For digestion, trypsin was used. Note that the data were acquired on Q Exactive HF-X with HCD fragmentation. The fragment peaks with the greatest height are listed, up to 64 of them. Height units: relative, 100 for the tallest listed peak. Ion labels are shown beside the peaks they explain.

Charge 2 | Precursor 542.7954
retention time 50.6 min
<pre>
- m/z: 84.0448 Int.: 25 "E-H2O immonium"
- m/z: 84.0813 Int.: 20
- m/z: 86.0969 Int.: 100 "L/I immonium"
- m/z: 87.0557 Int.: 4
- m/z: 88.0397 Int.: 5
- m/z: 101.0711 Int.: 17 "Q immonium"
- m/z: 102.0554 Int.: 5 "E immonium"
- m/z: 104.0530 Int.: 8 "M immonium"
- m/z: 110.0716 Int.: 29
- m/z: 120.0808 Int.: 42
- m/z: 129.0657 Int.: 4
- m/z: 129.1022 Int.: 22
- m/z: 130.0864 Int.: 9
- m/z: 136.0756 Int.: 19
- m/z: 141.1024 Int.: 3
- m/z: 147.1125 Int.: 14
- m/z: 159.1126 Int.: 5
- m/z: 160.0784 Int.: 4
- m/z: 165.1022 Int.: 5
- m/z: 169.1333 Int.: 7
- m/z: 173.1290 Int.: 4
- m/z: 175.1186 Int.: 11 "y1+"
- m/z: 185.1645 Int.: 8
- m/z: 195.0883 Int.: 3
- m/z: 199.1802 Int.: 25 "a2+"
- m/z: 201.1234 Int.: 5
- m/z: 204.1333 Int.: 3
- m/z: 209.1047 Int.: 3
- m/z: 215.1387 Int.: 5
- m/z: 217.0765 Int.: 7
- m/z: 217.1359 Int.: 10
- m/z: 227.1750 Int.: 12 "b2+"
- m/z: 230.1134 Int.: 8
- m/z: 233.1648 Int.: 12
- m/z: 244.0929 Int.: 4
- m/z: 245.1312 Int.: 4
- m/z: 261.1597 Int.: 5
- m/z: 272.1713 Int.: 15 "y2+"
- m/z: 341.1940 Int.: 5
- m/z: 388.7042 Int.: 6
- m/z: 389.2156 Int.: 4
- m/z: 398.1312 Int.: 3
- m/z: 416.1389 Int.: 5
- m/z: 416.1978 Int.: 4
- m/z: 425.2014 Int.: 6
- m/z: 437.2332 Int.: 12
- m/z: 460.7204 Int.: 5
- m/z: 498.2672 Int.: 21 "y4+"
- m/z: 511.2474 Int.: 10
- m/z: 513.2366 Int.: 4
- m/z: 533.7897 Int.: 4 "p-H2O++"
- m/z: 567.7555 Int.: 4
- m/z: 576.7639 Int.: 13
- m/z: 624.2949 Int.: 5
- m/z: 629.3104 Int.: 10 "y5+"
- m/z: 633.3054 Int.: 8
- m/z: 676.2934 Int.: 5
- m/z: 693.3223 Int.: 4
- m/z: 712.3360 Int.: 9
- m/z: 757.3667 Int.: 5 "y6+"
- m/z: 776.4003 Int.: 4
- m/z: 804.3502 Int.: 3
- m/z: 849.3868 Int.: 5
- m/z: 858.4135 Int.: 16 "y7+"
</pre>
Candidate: LLTQMPEPR
How sure: almost certain, 99%
Mods: none
Formula: C47H81N13O14S
Calculated mass: 1083.5747 Da
Precursor mass error: +1.5 ppm
Share of listed intensity explained: 41%
Bond coverage: 6 of 8
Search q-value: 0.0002
Observed mass: 1083.576 Da